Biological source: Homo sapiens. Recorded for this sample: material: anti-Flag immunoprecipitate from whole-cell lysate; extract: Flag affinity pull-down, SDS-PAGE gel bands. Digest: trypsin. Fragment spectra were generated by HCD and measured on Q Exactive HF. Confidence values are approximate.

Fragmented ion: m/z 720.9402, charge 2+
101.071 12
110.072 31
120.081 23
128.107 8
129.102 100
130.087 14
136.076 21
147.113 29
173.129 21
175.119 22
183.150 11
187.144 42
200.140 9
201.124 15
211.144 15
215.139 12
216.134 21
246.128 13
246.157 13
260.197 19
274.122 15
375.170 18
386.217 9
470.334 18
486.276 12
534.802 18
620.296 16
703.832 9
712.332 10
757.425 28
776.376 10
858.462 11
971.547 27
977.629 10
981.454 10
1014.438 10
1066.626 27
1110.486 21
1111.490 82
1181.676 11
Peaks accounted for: 110.072 -> immonium H | 129.102 -> y1-H2O | 130.087 -> y1-NH3 | 147.113 -> y1 | 200.140 -> a3 | 260.197 -> y2 | 470.334 -> y4 | 486.276 -> b10²⁺ | 534.802 -> b11²⁺ | 858.462 -> b9 | 971.547 -> b10 | 1181.676 -> b12
Candidates, best first:
* GLGVHHSGILPILK (prob. 90%)
PTMs: none | Monoisotopic mass: 1439.8613 Da | Matched intensity: 36% | Cleavages seen: 5 of 13 | Organism: Homo sapiens | Precursor neutral mass: 1439.866 Da